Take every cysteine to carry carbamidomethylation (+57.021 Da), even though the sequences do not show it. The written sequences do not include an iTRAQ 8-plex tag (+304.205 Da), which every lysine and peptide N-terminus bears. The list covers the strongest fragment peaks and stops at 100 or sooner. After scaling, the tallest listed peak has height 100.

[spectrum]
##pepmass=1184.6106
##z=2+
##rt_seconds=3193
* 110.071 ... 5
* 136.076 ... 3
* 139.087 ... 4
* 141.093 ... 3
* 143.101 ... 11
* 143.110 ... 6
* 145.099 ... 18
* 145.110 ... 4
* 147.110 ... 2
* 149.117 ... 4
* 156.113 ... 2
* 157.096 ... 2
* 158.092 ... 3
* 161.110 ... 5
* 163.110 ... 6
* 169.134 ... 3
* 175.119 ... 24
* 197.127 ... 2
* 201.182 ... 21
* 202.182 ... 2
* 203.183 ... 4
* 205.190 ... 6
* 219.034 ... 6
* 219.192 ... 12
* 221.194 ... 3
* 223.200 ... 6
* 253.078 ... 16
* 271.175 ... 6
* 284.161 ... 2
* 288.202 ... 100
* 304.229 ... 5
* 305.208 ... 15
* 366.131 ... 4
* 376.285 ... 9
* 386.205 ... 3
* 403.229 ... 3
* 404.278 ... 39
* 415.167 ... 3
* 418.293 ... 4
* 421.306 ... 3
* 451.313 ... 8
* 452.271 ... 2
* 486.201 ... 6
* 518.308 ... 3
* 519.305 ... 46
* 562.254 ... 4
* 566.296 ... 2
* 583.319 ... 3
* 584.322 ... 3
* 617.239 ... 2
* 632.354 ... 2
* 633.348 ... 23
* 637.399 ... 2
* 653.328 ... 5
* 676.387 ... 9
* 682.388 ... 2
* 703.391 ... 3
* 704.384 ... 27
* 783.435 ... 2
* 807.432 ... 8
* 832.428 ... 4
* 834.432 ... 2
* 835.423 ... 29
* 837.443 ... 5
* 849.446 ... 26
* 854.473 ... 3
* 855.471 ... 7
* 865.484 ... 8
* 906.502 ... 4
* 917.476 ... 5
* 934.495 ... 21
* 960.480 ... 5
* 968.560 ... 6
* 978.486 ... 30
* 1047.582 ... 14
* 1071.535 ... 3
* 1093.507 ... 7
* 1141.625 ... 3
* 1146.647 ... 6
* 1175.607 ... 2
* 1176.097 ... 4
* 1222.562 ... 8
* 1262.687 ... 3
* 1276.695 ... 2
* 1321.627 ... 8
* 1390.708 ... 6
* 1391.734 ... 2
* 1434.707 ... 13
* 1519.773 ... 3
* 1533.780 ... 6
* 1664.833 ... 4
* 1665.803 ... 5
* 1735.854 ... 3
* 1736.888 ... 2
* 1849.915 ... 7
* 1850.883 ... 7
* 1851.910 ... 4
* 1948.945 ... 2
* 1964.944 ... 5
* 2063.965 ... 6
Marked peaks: 175.119 = y1, 288.202 = y2, 403.229 = y3, 566.296 = y4, 653.328 = y5, 849.446 = y7, 978.486 = y8, 1093.507 = y9, 1222.562 = y10, 1321.627 = y11, 1434.707 = y12, 1533.780 = y13, 1664.833 = y14, 1735.854 = y15, 1849.915 = y16, 1964.944 = y17, 404.278 = b1, 519.305 = b2, 633.348 = b3, 704.384 = b4, 835.423 = b5, 934.495 = b6, 1047.582 = b7, 1146.647 = b8, 1390.708 = b10, 1519.773 = b11, 158.092 = y1-NH3, 271.175 = y2-NH3, 386.205 = y3-NH3, 832.428 = y7-NH3, 960.480 = y8-H2O, 917.476 = b6-NH3, 1948.945 = b15-NH3, 2063.965 = b16-NH3, 376.285 = a1, 807.432 = a5, 906.502 = a6, 1175.607 = precursor-H2O++, 1176.097 = precursor-NH3++, 169.134 = int. PV-CO, 197.127 = int. PV, 284.161 = int. PVS, 366.131 = int. SYD, 562.254 = int. PVSYD, 136.076 = Imm-Y
Suggested sequence: VDNAMVLVEDEPVSYDLR - secure, 99%
Mods: only the fixed ones
Chemical formula: C96[13C]7H166N25[15N]O35S
Theoretical neutral mass: 2367.1935 Da
Matched intensity: 65%
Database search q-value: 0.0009
Taxon: Penaeus vannamei
Neutral mass: 2367.207 Da

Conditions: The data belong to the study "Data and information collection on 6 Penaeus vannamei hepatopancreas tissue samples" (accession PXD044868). The material is from Penaeus vannamei. Experimental condition: material: hepatopancreas; treatment: white spot syndrome virus infection; time: 12 h post infection. Digest: trypsin. The peptides were measured on Q Exactive HF.